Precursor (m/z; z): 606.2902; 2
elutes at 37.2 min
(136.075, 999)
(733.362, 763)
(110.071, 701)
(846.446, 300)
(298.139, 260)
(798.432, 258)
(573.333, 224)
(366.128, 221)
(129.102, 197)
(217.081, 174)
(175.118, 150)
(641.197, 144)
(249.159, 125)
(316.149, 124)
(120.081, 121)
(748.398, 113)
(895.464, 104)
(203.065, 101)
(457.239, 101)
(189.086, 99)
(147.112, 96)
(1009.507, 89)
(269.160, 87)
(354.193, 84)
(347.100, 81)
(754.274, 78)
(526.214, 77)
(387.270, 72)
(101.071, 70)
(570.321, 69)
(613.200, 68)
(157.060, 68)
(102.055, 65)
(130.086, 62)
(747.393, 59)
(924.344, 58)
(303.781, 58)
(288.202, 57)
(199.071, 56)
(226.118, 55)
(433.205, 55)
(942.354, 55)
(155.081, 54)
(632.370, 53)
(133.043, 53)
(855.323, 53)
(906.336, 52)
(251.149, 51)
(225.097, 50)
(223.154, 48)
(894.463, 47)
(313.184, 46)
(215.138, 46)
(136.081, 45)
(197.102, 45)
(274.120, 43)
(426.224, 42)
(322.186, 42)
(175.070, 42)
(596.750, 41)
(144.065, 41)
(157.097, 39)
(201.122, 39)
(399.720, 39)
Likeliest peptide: SDYIC(cam)GEVIR (very strong, 99%)
Elemental formula: C51H82N14O18S | Monoisotopic mass: 1210.5652 Da | Precursor mass error: +0.5 ppm | Explained intensity: 41% | Protein: U-actitoxin-Avd8d-like (LOC116287015, A0A6P8H1G5) | Location: 52-61 | Specificity: one end was not made by the enzyme | Residues the ladder does not order: S1-D2, G6-E7
Interpreted peaks: 102.055: imm. E | 133.043: imm. C(cam) | 136.075: imm. Y | 175.070: a2 | 175.118: y1 | 203.065: b2 | 288.202: y2 | 347.100: internal C(cam)GE | 366.128: b3 | 387.270: y3 | 573.333: y5 | 733.362: y6 | 846.446: y7 | 1009.507: y8

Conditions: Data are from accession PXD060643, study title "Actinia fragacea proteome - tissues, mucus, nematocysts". The sample material stems from Actinia fragacea. The digest was prepared with trypsin. Setup: Q Exactive HF, HCD.